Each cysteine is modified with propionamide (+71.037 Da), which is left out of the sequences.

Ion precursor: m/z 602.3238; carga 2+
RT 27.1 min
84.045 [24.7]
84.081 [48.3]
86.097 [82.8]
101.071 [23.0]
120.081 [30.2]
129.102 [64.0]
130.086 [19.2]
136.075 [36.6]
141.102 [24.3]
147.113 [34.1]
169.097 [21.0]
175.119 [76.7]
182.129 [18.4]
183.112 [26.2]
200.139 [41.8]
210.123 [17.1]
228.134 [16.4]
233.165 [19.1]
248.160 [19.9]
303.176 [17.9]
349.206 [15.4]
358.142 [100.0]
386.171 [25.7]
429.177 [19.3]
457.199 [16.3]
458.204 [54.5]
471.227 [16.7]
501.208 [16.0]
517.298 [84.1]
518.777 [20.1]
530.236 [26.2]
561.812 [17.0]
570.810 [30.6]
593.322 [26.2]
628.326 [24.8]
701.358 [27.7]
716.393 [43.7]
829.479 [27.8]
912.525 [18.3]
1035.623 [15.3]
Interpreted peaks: [(147.113, "y1"), (248.160, "y2"), (349.206, "y3"), (517.298, "y5"), (716.393, "y7"), (829.479, "y8"), (228.134, "b2"), (129.102, "y1-H2O"), (130.086, "y1-NH3"), (628.326, "y6-NH3"), (210.123, "b2-H2O"), (358.142, "b3-NH3"), (471.227, "b4-NH3"), (101.071, "a1"), (200.139, "a2"), (593.322, "precursor-H2O²⁺"), (141.102, "int PA-CO"), (169.097, "int PA"), (84.045, "immonium Q-NH3"), (84.081, "immonium K-NH3"), (86.097, "immonium L/I")]
Sequence: QVM(+15.99)LAQPATTK
Confidence: 99%
Mods: oxidation on M3 | Molecular formula: C51H90N14O17S | Monoisotopic mass: 1202.6329 Da | Cleavages seen: 7 of 10 | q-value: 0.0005

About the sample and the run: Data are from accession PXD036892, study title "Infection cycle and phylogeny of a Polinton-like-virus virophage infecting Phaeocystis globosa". The study isolates and characterises a virophage (PgVV-14T) that co-infects the alga Phaeocystis globosa together with the giant virus PgV-14T. Proteomics was done on purified viral particles, a virophage-only lysate, and infected versus control cells at early, middle and late infection (4, 6 and 8 h). Protease: trypsin. Tandem mass spectra were obtained by HCD.